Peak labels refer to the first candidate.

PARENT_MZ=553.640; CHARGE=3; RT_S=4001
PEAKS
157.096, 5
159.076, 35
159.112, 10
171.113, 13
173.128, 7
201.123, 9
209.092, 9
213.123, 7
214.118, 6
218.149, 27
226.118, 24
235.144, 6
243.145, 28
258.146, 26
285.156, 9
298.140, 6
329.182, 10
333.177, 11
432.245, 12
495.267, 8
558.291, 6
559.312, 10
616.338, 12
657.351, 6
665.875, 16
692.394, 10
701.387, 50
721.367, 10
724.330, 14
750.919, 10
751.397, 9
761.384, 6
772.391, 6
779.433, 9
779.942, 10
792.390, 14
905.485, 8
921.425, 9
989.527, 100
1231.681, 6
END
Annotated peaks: 157.096 is int(GV), 159.076 is b(2), 171.113 is int(VA), 201.123 is y(2)-NH3, 214.118 is int(VN), 218.149 is y(2), 243.145 is int(NK), 258.146 is b(3), 285.156 is int(AVN), 298.140 is int(PAE), 329.182 is b(4), 333.177 is y(3), 432.245 is y(4), 495.267 is y(9)^2+, 558.291 is int(PAEFI), 559.312 is y(10)^2+, 616.338 is y(11)^2+, 657.351 is y(12)-NH3^2+, 665.875 is y(12)^2+, 692.394 is y(6), 701.387 is y(13)^2+, 750.919 is y(14)^2+, 779.433 is y(15)^2+, 779.942 is y(15)^2+ isotope, 989.527 is y(9), 1231.681 is y(11)
Suggested sequence: TGVAVNKPAEFIVDAK
Chance of being right: 0.99
Explained intensity: 77% | Precursor neutral mass: 1657.898 Da | Residues the ladder does not order: P8-E10, F11-I12, A15-K16

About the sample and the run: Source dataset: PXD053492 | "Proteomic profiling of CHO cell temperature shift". Species sampled: Cricetulus griseus. Experimental condition: strain: CHO-K1 (monoclonal antibody producing); material: cells; medium: SFM-II; treatment: temperature shift to 31 °C. The proteins were cleaved with trypsin. Fragmentation: HCD; instrument: Orbitrap Eclipse.